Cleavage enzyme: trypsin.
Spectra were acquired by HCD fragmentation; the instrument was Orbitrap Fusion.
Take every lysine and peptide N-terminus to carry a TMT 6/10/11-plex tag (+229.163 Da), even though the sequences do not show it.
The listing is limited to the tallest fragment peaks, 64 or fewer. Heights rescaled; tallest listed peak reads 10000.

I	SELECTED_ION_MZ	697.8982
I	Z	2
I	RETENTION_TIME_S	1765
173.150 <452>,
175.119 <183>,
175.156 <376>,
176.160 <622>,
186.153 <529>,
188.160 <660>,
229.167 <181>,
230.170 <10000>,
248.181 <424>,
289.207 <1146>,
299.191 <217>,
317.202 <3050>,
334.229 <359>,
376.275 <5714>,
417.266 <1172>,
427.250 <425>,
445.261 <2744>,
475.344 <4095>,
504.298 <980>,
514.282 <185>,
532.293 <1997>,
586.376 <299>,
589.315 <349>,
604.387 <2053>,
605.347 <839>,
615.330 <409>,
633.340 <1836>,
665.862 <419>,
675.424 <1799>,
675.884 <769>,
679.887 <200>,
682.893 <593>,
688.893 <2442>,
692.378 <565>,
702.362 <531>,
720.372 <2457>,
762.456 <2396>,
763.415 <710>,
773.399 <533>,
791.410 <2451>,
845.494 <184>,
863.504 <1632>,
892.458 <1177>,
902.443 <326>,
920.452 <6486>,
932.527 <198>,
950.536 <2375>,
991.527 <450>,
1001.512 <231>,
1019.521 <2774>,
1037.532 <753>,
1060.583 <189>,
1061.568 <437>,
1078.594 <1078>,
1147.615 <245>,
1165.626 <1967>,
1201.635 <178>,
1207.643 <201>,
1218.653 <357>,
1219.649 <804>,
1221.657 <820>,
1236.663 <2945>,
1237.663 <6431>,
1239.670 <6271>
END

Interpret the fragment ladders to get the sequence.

Since the precursor at m/z 697.8982 has charge 2+, its neutral mass is 1393.782 Da.

y ions read from the C-terminal end; the starting point is water plus a proton (19.018):
y1 376.275: +357.257 = K(+229.16)
y2 475.344: +99.069 = V
y3 604.387: +129.043 = E
y4 675.424: +71.037 = A
y5 762.456: +87.032 = S
y6 863.504: +101.048 = T
y7 950.536: +87.032 = S
y8 1078.594: +128.058 = Q
The gap from the last y ion to the whole peptide (MH+) is 316.20, which corresponds to S with the terminal +229.16

b ions: N-terminus first, starting mass one proton (1.007):
b1 317.202: +316.195 = S with the terminal +229.16
b2 445.261: +128.059 = Q
b3 532.293: +87.032 = S
b4 633.340: +101.047 = T
b5 720.372: +87.032 = S
b6 791.410: +71.038 = A
b7 920.452: +129.042 = E
b8 1019.521: +99.069 = V
Step from the final b ion to the whole peptide (MH+ - H2O): 357.26 = K(+229.16)

It matches SQSTSAEVK, which is 1393.782 Da by calculation.

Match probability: 99%
Interpreted peaks:
y1	376.275
y2	475.344
y3	604.387
y4	675.424
y5	762.456
y6	863.504
y7	950.536
y8	1078.594
b1	317.202
b2	445.261
b3	532.293
b4	633.340
b5	720.372
b6	791.410
b7	920.452
b8	1019.521
y3-H2O	586.376
y6-H2O	845.494
y7-H2O	932.527
y8-H2O	1060.583
y8-NH3	1061.568
b2-H2O	427.250
b3-H2O	514.282
b4-H2O	615.330
b5-H2O	702.362
b6-H2O	773.399
b7-H2O	902.443
b8-H2O	1001.512
a1	289.207
a2	417.266
a3	504.298
a4	605.347
a5	692.378
a6	763.415
a7	892.458
a8	991.527
p-H2O^2	688.893
intact tag	230.170